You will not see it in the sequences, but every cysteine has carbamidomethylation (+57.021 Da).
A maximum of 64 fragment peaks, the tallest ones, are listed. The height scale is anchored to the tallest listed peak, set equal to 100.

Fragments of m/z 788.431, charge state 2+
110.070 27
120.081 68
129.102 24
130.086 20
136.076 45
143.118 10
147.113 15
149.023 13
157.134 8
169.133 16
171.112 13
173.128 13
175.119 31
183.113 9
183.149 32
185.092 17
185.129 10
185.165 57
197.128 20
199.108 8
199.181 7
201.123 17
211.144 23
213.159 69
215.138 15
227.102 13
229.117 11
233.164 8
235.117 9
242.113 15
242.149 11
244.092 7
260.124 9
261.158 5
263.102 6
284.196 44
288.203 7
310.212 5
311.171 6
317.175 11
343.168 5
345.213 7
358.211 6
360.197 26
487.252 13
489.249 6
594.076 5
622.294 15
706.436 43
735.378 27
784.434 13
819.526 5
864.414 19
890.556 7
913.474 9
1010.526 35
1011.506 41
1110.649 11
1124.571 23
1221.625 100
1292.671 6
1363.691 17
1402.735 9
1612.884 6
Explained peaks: {"175.119": "y1 +R", "360.197": "y3 +NA", "622.294": "y5 +FD", "735.378": "y6 +L", "864.414": "y7 +E", "1124.571": "y9 +LF", "1221.625": "y10 +P", "1292.671": "y11 +A", "1363.691": "y12 +A", "213.159": "b2 +LV", "284.196": "b3 +A", "343.168": "y3-NH3", "185.165": "a2", "143.118": "int. VA-CO", "171.112": "int. VA", "183.149": "int. PL-CO", "211.144": "int. PL", "233.164": "int. LF-CO", "242.149": "int. VAA", "261.158": "int. LF", "263.102": "int. FD", "358.211": "int. PLF", "487.252": "int. PLFE", "120.081": "immonium F"}
Rank 1: LVAAPLFELFDNAR [very strong]
Modifications: none
Chemical formula: C74H114N18O20
Calculated mass: 1574.8457 Da
Backbone bonds with an ion: 9 of 13
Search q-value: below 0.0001
Protein: Cleavage and polyadenylation specificity factor subunit 5 (A0A5K4FBL2)
Another precursor seems to contribute: TTGIVLDSGDGVSHTVPIYEGYALPHAILR (4+, m/z 788.66): b3 260.124, y2 288.203, y6 706.436, y8 890.556, y14 1612.884

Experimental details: Species sampled: Schistosoma mansoni. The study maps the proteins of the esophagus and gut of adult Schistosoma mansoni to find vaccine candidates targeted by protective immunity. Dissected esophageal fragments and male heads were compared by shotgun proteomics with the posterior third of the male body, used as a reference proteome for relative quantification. Sample conditions: material: male posterior third (back end); time: adult, 45 days after mouse infection; sex: male. Peptides were generated by digestion with trypsin.